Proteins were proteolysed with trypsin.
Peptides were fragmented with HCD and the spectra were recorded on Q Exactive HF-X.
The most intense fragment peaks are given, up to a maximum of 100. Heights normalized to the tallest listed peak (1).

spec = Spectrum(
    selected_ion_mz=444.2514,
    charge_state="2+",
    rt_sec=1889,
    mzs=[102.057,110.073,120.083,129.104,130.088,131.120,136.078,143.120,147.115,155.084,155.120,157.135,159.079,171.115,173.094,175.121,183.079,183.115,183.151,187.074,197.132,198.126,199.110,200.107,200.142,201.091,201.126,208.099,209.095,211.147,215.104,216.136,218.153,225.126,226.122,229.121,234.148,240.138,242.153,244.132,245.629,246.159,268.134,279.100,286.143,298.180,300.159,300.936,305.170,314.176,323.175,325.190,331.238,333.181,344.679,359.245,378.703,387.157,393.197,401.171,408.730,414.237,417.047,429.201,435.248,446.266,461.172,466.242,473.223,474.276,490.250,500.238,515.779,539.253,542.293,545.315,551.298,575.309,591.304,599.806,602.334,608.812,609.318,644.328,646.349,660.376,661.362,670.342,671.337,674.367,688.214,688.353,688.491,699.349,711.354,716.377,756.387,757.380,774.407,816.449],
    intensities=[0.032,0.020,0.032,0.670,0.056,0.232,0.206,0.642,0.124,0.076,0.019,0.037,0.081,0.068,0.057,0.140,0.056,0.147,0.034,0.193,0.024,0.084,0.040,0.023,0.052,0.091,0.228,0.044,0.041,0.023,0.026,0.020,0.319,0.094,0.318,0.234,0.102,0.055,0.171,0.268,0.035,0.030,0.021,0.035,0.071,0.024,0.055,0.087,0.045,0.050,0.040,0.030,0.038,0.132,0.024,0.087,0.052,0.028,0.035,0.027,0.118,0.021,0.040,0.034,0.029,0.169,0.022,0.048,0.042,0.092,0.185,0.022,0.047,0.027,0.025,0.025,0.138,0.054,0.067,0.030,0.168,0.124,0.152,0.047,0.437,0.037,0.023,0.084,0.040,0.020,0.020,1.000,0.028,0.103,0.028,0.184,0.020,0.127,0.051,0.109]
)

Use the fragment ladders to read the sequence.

The precursor's neutral mass is 886.488 Da, given m/z 444.2514 and charge 2+.

y ladder as read from the C-terminus, with water plus a proton (19.018) as the base:
y1 147.115: +128.097 = K
y2 218.153: +71.038 = A
y3 333.181: +115.028 = D
y4 446.266: +113.085 = L/I
y5 575.309: +129.043 = E
y6 646.349: +71.040 = A
y7 774.407: +128.058 = Q
Step from the last y ion to MH+: 113.09 = L/I

From the N-terminus, the b series, with one proton (1.007) as its origin:
b2 242.153: +241.146 = possibly L/I + Q (order not shown)
b? 670.342: +428.189 = an open gap
Remaining mass between the last b ion and MH+ - H2O: 199.14 = possibly A + K (order not shown)

The peptide assignment is LQAEIDAK, for which the calculated mass is 886.476 Da. Note that the steps do not separate L from I.

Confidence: 0.99
Fragment annotation: 102.057 (imm(E)), 129.104 (y1-H2O), 130.088 (y1-NH3), 147.115 (y1), 200.142 (y2-H2O), 201.126 (y2-NH3), 218.153 (y2), 225.126 (b2-NH3), 242.153 (b2), 314.176 (AEI internal), 333.181 (y3), 378.703 (y7-H2O++), 429.201 (AEID internal), 435.248 (prec-H2O++), 446.266 (y4), 575.309 (y5), 646.349 (y6), 670.342 (b6), 757.380 (y7-NH3), 774.407 (y7)
Probable co-eluting peptide: IDAVDKPTPMSR (3+), giving 175.121 (y1), 229.121 (b2), 300.159 (b3), 393.197 (y3), 490.250 (y4), 688.353 (y6), 816.449 (y7)